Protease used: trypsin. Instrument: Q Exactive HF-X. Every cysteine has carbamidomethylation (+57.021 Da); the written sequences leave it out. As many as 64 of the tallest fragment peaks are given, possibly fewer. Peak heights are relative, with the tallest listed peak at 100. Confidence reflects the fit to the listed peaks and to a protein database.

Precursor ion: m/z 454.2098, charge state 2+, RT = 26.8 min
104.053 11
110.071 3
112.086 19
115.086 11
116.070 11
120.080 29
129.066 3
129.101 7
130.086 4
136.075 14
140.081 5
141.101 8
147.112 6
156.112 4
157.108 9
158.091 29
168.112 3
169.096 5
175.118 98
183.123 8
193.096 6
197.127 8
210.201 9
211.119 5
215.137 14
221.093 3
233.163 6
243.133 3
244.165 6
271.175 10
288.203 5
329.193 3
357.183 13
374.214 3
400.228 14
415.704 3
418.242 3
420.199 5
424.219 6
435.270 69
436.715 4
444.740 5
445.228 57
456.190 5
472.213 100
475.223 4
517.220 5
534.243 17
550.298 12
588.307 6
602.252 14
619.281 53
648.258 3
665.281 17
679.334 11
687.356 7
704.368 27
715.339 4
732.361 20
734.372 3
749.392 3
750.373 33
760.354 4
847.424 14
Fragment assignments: 175.118 [y1]; 420.199 [y3]; 534.243 [y4]; 665.281 [y5]; 243.133 [b2]; 602.252 [b5]; 157.108 [y1-H2O]; 158.091 [y1-NH3]; 517.220 [y4-NH3]; 648.258 [y5-NH3]; 215.137 [a2]; 104.053 [immonium M]; 112.086 [immonium R-NH3]
Call: ELMNNMR
Conf.: good
Runners-up: none close
Modified residues: none; Chemical formula: C35H62N12O12S2; Theoretical neutral mass: 906.4052 Da; Precursor error: -0.1 ppm; Bonds covered: 5 of 6; Observed mass: 906.405 Da
Apparently also in the isolation window: RAEDFLR (2+), giving 288.203 [y2]; 357.183 [b3]; 435.270 [y3]; 472.213 [b4]; 550.298 [y4]; 619.281 [b5]; 679.334 [y5]; 732.361 [b6]; 750.373 [y6]